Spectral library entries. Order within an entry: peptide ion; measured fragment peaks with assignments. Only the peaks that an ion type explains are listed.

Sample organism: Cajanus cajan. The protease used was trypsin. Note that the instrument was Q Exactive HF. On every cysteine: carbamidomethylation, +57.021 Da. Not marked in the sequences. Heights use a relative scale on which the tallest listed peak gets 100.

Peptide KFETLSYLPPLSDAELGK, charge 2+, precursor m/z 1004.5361
1026.547, 100 y10
982.525, 24 b8
510.256, 12 int(PPLSD)
929.493, 12 y9
1139.631, 11 y11
1008.536, 11 y10-H2O
1389.726, 10 y13
204.134, 9 y2
869.440, 8 b7
517.298, 8 y5
317.218, 8 y3
619.344, 7 b5
719.357, 6 y7
964.513, 6 b8-H2O
954.530, 6 a8
581.293, 6 int(PPLSDA)
405.213, 5 b3
387.203, 5 b3-H2O
1302.697, 5 y12
308.197, 4 int(LPP)
601.335, 4 b5-H2O
591.351, 4 a5
851.429, 4 b7-H2O
378.166, 4 int(FET)
841.445, 4 a7
632.325, 3 y6
706.376, 3 b6
276.171, 3 b2
395.228, 3 int(PPLS)
413.202, 3 int(PLSD)
277.118, 3 int(FE)
360.155, 3 int(FET-H2O)
Reliability: almost certain

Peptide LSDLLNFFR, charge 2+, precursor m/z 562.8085
809.466, 100 y6
1011.524, 93 y8
924.494, 86 y7
583.298, 73 y4
696.382, 45 y5
201.124, 41 b2
175.119, 37 y1
173.129, 24 a2
316.150, 22 b3
Reliability: almost certain

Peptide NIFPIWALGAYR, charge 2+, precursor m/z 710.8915
1046.578, 100 y9
200.139, 68 a2
836.440, 39 y7
228.134, 26 b2
1193.649, 21 y10
650.360, 19 y6
183.149, 18 int(PI-CO)
949.526, 11 y8
375.202, 11 b3
468.260, 6 int(PIWA)
579.323, 5 y5
175.119, 5 y1
397.223, 5 int(PIW)
211.145, 5 int(PI)
136.076, 4 imm. Y
338.182, 4 y2
466.242, 3 y4
Reliability: almost certain